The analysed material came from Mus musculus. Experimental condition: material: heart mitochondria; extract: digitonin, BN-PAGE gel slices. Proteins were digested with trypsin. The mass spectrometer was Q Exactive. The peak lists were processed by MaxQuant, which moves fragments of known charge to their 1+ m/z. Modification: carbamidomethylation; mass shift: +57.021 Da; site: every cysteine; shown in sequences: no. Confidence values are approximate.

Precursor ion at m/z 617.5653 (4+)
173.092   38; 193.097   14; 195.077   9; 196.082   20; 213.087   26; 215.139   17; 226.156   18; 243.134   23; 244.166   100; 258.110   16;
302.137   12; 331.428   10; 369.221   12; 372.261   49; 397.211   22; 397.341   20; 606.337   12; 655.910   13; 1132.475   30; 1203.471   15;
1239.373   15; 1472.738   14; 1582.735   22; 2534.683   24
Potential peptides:
#1 ETAIELGYLTAEQFDEWVKPK [60%]
Measured neutral mass: 2466.232 Da
Peak identities: y2 244.166 | y3 372.261 | b3 302.137 | y2-H2O 226.156 | b2-H2O 213.087 | b4-H2O 397.211